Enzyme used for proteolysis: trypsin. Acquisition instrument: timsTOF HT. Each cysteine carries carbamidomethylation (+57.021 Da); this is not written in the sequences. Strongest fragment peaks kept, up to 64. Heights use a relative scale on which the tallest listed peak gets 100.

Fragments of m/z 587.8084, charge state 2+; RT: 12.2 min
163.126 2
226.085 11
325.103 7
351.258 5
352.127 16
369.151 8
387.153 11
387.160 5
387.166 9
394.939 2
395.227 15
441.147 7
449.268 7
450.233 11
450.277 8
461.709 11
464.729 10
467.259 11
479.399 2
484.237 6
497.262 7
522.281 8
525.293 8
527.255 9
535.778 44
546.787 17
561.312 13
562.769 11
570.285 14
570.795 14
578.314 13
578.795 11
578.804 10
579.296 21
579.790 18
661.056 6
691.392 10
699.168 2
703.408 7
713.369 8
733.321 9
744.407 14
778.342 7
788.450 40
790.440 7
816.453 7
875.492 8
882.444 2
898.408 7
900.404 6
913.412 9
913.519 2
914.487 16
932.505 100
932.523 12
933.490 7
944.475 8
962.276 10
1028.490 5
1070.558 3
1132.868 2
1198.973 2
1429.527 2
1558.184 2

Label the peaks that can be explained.
226.085 b2-NH3 | 369.151 b4-H2O | 387.160 b4 | 449.268 y4 | 578.314 y5 | 578.804 precursor-H2O 2+ | 579.296 precursor-NH3 2+ | 691.392 y6 | 788.450 y7 | 875.492 y8 | 900.404 b9 | 914.487 y9-H2O | 932.505 y9 | 1028.490 b10

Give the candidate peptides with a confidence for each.
1. NQGSPIESSKK: 99%

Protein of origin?
ATPase BadF/BadG/BcrA/BcrD type domain-containing protein (NEF87_002901, A0ABY6HSX5), residues 61 to 71.